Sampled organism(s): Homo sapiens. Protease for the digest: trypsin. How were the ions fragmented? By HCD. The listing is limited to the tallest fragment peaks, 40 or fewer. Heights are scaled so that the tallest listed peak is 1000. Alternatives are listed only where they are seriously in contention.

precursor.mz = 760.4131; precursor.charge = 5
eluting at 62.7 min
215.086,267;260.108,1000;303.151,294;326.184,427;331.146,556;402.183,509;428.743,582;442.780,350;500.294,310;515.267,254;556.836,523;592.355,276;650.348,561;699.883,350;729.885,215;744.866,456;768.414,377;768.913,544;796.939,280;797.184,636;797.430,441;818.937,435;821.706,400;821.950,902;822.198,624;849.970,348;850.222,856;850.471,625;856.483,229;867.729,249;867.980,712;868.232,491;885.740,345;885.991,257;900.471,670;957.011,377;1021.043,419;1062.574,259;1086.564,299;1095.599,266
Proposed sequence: AGMAALVLRPPHALDLMQLYTHVSENLPPYARPR
Confidence: fairly high, 90%
Next best: none in contention
Chemical formula: C171H273N49O45S2 | Calculated mass: 3797.0022 Da | Precursor error: +7.1 ppm | Cleavages seen: 13 of 33 | Protein match: Long-chain fatty acid transport protein 3 (SLC27A3, Q5K4L6) | Location: 587-620 | Protein's organism: Homo sapiens | Neutral mass: 3797.029 Da | Order not fixed by the main ion series: A1-M3, V7-L16, S24-L27, P28-R34
What each peak is:
215.086,267 (?);260.108,1000 (b3);303.151,294 (a4);326.184,427 (?);331.146,556 (b4);402.183,509 (b5);428.743,582 (y7++);442.780,350 (?);500.294,310 (?);515.267,254 (b6);556.836,523 (?);592.355,276 (?);650.348,561 (y11++);699.883,350 (y12++);729.885,215 (?);744.866,456 (?);768.414,377 (y13++);768.913,544 (y13++ isotope);796.939,280 (?);797.184,636 (?);797.430,441 (?);818.937,435 (y14++);821.706,400 (?);821.950,902 (?);822.198,624 (?);849.970,348 (?);850.222,856 (?);850.471,625 (?);856.483,229 (y7);867.729,249 (?);867.980,712 (?);868.232,491 (?);885.740,345 (?);885.991,257 (?);900.471,670 (y15++);957.011,377 (y16++);1021.043,419 (y17++);1062.574,259 (?);1086.564,299 (y18++);1095.599,266 (?)